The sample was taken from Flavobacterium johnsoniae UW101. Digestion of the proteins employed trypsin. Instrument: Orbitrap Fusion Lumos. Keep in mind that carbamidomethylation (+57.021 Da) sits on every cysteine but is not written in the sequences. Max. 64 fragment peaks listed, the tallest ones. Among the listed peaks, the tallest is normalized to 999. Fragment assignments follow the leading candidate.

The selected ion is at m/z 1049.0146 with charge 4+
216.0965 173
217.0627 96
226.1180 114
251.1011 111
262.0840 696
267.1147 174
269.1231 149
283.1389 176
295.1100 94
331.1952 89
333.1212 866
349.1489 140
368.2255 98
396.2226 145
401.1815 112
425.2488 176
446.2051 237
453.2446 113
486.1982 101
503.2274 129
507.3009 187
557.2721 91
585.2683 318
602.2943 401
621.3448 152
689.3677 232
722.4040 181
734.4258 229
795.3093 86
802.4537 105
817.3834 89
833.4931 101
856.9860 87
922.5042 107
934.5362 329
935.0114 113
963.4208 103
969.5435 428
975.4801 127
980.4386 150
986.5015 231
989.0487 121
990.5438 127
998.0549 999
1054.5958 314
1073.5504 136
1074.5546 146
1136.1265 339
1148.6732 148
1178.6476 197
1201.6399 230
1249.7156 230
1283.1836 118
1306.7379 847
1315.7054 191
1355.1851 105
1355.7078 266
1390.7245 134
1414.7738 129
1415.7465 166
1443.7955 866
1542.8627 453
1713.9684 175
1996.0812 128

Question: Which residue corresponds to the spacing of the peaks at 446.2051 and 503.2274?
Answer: Observed difference: 57.0223. Matching residue: glycine (G). Residue mass: 57.0215.

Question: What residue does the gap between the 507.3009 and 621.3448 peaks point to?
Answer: With a residue mass of 114.0429, asparagine (N) matches the gap of 114.0439.

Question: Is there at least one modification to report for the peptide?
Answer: Yes, the peptide is modified: oxidation on M1 and oxidation on M12.

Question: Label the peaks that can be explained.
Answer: 216.10: int SQ, 226.12: int PQ, 251.10: int SY, 262.08: b2, 267.11: int YM-CO, 269.12: b3-CH4SO, 283.14: int GPQ, 295.11: int YM, 333.12: b3, 349.15: int QYG, 396.22: int IGPQ, 446.21: b4, 486.20: b5-NH3, 503.23: b5, 507.30: y4, 585.27: b6-NH3, 602.29: b6, 621.34: y5, 722.40: y13++, 734.43: y6, 817.38: b8, 833.49: y7, 856.99: y16++, 934.54: y8, 963.42: b9-NH3, 969.54: y18++, 980.44: b9, 989.05: y19-H2O++, 998.05: y19++, 1054.60: y20++, 1136.13: y21++, 1148.67: y10, 1201.64: y22++, 1249.72: y11, 1283.18: y23++, 1306.74: y12, 1390.72: y26++, 1443.80: y13, 1542.86: y14

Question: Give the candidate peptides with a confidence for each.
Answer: {"M(ox)NALGVSQYGQM(ox)TAGSYMYIGPQGIVHGTTITVLNGFRK": "very high"}

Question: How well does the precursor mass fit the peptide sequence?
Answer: Expected m/z 1049.0209; deviation -6.0 ppm.

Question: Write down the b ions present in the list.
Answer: b2, b3, b4, b5, b6, b8 and b9.

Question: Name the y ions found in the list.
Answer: y4, y5, y6, y7, y8, y10, y11, y12, y13, y14, y16, y18, y19, y20, y21, y22, y23 and y26.

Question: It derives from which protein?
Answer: Urocanate hydratase (hutU, A5FIN3), residues 193 to 231.